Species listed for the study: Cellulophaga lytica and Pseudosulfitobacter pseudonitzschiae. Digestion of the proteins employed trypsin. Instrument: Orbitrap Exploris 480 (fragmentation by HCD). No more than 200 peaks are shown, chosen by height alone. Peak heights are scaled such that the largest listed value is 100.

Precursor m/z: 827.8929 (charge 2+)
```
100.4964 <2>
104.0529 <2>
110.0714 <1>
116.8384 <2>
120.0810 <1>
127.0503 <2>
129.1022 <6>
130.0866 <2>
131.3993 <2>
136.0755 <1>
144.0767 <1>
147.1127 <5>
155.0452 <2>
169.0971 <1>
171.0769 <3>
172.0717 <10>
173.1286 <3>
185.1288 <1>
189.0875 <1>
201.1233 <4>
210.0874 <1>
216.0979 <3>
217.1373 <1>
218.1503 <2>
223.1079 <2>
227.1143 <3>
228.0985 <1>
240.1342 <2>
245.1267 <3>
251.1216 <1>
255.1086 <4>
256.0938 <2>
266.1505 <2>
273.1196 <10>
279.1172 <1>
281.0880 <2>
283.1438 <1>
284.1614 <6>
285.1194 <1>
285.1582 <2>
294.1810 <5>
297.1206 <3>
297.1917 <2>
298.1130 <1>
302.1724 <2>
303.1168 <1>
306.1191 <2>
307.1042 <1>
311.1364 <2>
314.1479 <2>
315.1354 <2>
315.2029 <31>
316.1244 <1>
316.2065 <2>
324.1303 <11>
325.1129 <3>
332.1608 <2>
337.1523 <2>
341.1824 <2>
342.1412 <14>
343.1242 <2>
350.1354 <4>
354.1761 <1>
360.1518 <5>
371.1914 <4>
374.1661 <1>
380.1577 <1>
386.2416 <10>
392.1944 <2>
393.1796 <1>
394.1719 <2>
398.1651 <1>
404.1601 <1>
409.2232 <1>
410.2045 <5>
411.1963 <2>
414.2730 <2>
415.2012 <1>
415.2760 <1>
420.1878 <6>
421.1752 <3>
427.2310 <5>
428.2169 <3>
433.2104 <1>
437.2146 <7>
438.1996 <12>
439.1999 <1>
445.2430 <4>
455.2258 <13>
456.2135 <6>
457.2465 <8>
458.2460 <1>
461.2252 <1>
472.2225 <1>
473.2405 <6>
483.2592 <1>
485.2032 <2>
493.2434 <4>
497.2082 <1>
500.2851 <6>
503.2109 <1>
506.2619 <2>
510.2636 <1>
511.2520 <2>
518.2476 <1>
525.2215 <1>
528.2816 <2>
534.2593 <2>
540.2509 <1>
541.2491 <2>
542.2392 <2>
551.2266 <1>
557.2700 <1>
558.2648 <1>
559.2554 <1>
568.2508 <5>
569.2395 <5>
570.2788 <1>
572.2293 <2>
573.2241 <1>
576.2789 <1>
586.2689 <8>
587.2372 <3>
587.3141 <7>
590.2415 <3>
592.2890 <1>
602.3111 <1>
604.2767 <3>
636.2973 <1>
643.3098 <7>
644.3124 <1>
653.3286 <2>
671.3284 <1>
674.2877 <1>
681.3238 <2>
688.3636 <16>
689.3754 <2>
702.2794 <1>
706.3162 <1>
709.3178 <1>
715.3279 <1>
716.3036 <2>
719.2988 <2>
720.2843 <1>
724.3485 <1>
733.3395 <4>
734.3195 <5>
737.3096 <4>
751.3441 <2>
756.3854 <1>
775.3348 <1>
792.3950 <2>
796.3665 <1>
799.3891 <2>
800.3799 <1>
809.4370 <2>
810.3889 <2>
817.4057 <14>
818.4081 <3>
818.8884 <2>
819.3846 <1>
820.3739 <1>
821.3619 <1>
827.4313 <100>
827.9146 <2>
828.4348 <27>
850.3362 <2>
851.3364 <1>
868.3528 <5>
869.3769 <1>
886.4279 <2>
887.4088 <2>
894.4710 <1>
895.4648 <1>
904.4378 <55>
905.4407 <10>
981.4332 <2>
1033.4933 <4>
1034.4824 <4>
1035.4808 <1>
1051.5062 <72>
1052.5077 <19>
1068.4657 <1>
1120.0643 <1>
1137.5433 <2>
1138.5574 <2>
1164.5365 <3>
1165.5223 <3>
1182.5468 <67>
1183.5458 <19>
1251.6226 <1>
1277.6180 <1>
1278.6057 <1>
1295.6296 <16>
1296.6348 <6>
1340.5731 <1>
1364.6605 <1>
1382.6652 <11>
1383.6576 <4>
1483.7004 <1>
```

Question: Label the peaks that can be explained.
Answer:
- 147.1127: y1
- 218.1503: y2
- 315.2029: y3
- 386.2416: y4
- 500.2851: y5
- 587.3141: y6
- 688.3636: y7
- 817.4057: y8
- 904.4378: y9
- 1051.5062: y10
- 1182.5468: y11
- 1295.6296: y12
- 1382.6652: y13
- 1483.7004: y14
- 172.0717: b2
- 273.1196: b3
- 360.1518: b4
- 473.2405: b5
- 604.2767: b6
- 751.3441: b7
- 1068.4657: b10
- 1340.5731: b13
- 129.1022: y1-18
- 130.0866: y1-17
- 201.1233: y2-17
- 297.1917: y3-18
- 483.2592: y5-17
- 800.3799: y8-17
- 886.4279: y9-18
- 887.4088: y9-17
- 1033.4933: y10-18
- 1034.4824: y10-17
- 1164.5365: y11-18
- 1165.5223: y11-17
- 1277.6180: y12-18
- 1278.6057: y12-17
- 1364.6605: y13-18
- 155.0452: b2-17
- 255.1086: b3-18
- 256.0938: b3-17
- 342.1412: b4-18
- 343.1242: b4-17
- 455.2258: b5-18
- 456.2135: b5-17
- 586.2689: b6-18
- 733.3395: b7-18
- 734.3195: b7-17
- 820.3739: b8-18
- 144.0767: a2
- 245.1267: a3
- 445.2430: a5
- 576.2789: a6
- 818.8884: parent-18^2
- 169.0971: internal AP
- 171.0769: internal TS-18
- 189.0875: internal TS
- 216.0979: internal NT
- 240.1342: internal APA
- 251.1216: internal MF-28
- 279.1172: internal MF
- 284.1614: internal TSL-18
- 302.1724: internal TSL
- 354.1761: internal NAPA
- 374.1661: internal TSNA
- 433.2104: internal TSLM
- 104.0529: immonium M
- 120.0810: immonium F
- 316.2065: y3 iso1
- 818.4081: y8 iso1
- 819.3846: parent-18^2 iso1
- 905.4407: y9 iso1
- 1035.4808: y10-17 iso1
- 1052.5077: y10 iso1
- 1183.5458: y11 iso1
- 1296.6348: y12 iso1
- 1383.6576: y13 iso1

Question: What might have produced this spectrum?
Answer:
1. GNTSLMFSETSNAPAK (confidence 0.99)

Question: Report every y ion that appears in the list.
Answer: y1, y2, y3, y4, y5, y6, y7, y8, y9, y10, y11, y12, y13 and y14.

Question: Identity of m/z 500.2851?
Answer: Assignment for m/z 500.2851: y5, i.e. the last 5 residues (NAPAK), charge 1+.

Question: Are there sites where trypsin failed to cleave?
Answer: No missed cleavages.